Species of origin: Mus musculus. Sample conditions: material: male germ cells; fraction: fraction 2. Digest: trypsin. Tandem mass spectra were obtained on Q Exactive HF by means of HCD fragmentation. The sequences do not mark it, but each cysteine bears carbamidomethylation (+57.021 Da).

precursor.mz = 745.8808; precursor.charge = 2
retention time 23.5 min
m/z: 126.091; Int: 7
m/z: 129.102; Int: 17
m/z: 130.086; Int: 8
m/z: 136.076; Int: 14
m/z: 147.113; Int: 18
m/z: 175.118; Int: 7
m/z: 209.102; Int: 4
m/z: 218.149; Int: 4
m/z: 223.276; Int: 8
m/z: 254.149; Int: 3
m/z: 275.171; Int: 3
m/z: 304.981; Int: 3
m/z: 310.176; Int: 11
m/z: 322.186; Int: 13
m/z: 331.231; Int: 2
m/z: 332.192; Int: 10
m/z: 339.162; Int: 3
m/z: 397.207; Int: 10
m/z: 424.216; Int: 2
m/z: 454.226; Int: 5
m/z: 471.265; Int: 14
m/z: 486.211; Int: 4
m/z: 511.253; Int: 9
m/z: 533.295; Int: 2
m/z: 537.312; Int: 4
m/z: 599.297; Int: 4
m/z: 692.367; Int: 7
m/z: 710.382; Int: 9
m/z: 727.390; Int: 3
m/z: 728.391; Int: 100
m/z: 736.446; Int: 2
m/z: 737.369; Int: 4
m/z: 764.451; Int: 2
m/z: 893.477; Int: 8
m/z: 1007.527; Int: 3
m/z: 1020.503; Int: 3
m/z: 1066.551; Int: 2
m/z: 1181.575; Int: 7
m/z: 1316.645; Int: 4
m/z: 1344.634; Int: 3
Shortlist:
1. RLSNPPVENSSYK, 99%
Formula: C64H103N19O22; Calculated monoisotopic mass: 1489.7525 Da; Precursor error: -3.7 ppm; Matched intensity: 37%; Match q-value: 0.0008; Source protein: MORC family CW-type zinc finger protein 3 (Morc3, F7BJB9); Position in protein: 561-573; Taxon: Mus musculus; Order not shown by the fragments: R1-N4, P5-V7
Peak assignments:
* 129.102 = y1-H2O
* 130.086 = y1-NH3
* 136.076 = immonium Y
* 147.113 = y1
* 310.176 = y2
* 397.207 = y3
* 471.265 = b4
* 736.446 = a7
* 737.369 = precursor-NH3²⁺
* 764.451 = b7
* 893.477 = b8
* 1007.527 = b9
* 1020.503 = y9
* 1181.575 = b11
* 1316.645 = y12-H2O
* 1344.634 = b12